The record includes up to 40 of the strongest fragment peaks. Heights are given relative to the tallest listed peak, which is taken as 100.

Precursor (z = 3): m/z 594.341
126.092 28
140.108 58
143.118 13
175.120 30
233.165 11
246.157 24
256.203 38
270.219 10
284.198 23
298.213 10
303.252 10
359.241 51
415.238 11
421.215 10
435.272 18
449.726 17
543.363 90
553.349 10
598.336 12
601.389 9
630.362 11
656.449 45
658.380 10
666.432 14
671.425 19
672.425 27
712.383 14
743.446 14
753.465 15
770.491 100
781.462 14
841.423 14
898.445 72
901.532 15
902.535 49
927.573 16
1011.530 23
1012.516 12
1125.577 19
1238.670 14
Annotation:
770.491: y6+
543.363: y4+
898.445: b7+
359.241: y3+
656.449: y5+
175.120: y1+
246.157: y2+
1011.530: b8+
1125.577: b9+
435.272: b3+
449.726: b7++
753.465: y6-NH3+
712.383: b5+
841.423: b6+
598.336: b4+
270.219: a2+
421.215: b6++
298.213: b2+
Ranked matches:
1. K(+56.03)LHYNEGLNIK(+56.03)LAR | 0.90
Intensity explained: 57%; Order not shown by the fragments: K1-L2

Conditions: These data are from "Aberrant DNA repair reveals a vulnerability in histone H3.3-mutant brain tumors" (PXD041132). Source species: Homo sapiens. The sample: strain: U2OS; material: cells (histone gel bands from total extract). The proteins were cleaved with trypsin. Fragmentation was carried out by HCD, with Q Exactive HF as the instrument.